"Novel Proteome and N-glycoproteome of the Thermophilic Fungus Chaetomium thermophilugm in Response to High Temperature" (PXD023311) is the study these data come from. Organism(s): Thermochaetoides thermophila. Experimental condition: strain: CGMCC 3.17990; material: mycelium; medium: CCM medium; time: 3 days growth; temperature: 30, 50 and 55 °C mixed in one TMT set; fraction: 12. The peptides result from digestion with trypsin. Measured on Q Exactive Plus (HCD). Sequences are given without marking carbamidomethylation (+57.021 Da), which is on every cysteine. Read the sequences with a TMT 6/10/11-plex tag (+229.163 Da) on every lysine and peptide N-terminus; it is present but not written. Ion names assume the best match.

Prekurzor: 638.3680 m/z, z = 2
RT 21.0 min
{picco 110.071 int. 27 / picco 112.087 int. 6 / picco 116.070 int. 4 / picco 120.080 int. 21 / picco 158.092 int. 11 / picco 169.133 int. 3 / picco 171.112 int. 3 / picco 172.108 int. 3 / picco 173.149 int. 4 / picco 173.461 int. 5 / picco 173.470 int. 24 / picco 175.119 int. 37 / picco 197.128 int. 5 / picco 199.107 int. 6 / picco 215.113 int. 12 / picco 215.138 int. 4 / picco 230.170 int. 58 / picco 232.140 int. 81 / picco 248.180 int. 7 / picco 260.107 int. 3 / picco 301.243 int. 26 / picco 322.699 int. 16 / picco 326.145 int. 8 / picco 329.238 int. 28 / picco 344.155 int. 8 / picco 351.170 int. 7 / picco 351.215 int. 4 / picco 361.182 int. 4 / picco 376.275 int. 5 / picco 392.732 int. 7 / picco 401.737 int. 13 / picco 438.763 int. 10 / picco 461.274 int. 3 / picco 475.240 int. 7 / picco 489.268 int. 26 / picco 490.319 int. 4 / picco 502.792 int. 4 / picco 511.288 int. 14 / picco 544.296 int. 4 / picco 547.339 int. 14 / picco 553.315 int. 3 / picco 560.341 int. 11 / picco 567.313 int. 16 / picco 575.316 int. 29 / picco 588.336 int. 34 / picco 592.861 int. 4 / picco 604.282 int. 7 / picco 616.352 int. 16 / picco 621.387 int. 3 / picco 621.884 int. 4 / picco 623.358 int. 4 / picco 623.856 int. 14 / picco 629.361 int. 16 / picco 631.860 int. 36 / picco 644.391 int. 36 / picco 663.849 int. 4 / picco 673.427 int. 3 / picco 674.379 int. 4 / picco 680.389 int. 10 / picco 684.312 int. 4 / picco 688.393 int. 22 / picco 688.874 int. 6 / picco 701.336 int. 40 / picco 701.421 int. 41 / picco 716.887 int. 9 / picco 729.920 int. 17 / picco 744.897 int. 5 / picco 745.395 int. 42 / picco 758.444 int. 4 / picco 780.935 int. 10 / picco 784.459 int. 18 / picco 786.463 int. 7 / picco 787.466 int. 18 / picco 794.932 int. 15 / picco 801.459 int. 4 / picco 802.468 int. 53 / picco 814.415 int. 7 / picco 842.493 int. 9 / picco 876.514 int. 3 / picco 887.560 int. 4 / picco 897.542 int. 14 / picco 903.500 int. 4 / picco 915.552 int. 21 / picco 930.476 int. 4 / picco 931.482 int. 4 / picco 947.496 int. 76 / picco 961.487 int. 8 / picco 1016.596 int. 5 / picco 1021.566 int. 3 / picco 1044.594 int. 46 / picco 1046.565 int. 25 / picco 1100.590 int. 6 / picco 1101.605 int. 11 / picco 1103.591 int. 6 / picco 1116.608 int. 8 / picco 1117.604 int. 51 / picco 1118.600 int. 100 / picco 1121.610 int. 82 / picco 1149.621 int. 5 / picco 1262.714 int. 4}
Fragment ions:
| m/z | ion |
|---|---|
| 175.119 | y1+ |
| 232.140 | y2+ |
| 361.182 | y3+ |
| 575.316 | y5+ |
| 688.393 | y6+ |
| 787.466 | y7+ |
| 947.496 | y8+ |
| 329.238 | b1+ |
| 489.268 | b2+ |
| 588.336 | b3+ |
| 701.421 | b4+ |
| 802.468 | b5+ |
| 915.552 | b6+ |
| 1044.594 | b7+ |
| 1101.605 | b8+ |
| 158.092 | y1-NH3+ |
| 215.113 | y2-NH3+ |
| 344.155 | y3-NH3+ |
| 930.476 | y8-NH3+ |
| 784.459 | b5-H2O+ |
| 897.542 | b6-H2O+ |
| 301.243 | a1+ |
| 461.274 | a2+ |
| 560.341 | a3+ |
| 673.427 | a4+ |
| 887.560 | a6+ |
| 1016.596 | a7+ |
| 629.361 | parent-H2O++ |
| 197.128 | internal IT-H2O |
| 215.138 | internal IT |
| 260.107 | internal CV |
| 112.087 | immonium R-NH3 |
| 230.170 | whole tag |
| 931.482 | y8-NH3+ isotope |
Ranking:
- VCVITIEGR | confident
PTMs: only the fixed ones
Calculated monoisotopic mass: 1274.7219 Da
Precursor error: -0.4 ppm
Matched intensity: 46%
Bond coverage: 8 of 8
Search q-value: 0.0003
Protein match: LSM2-LSM8 complex subunit LSM8 (LSM8, G0SEY1)
Residues: 12-20
Species: Chaetomium thermophilum
Neutral mass: 1274.721 Da